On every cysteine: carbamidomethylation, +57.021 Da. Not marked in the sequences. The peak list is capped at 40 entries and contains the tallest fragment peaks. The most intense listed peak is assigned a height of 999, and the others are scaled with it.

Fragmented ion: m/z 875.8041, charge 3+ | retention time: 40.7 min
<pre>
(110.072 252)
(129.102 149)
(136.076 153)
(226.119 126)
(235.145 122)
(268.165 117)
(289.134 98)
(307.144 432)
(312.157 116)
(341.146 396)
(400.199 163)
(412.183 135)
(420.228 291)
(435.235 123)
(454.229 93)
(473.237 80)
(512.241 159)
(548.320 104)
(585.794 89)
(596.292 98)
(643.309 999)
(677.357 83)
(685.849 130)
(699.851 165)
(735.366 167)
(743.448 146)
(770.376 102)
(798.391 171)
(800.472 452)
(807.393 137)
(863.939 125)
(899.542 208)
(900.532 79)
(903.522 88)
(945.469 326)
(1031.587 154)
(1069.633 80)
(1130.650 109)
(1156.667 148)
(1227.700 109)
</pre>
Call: VYHSHLHAPQDIASGLVGPLIICK
ID confidence: 0.99
Mods: only the fixed ones
Elemental formula: C119H189N33O32S
Error: +0.3 ppm
Matched intensity: 83%
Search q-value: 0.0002
Order not fixed by the main ion series: V1-H3, S4-A8, P9-Q10, P19-I21, C23-K24
Identified fragments: y2 307.14 | y3 420.23 | y6 743.45 | y7 800.47 | y8 899.54 | y10 1069.63 | y11 1156.67 | y12 1227.70 | b3 400.20 | b8 945.47 | b8++ 473.24 | b10++ 585.79 | b11++ 643.31 | b12++ 699.85 | b13++ 735.37 | b15++ 807.39 | b16++ 863.94 | y1-H2O 129.10 | y2-H2O 289.13 | b14-NH3++ 770.38 | b15-H2O++ 798.39 | a2 235.15 | int(PQ) 226.12 | int(GPL) 268.17 | int(PQD) 341.15 | int(APQD) 412.18 | int(PQDI) 454.23 | immonium H 110.07 | immonium Y 136.08

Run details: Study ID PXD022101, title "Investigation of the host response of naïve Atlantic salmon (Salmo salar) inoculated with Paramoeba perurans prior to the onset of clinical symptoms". The specimen is from Salmo salar. Sample conditions: material: blood serum. For digestion, trypsin was used. Mass spectrometer: Q Exactive. Fragmentation method: HCD.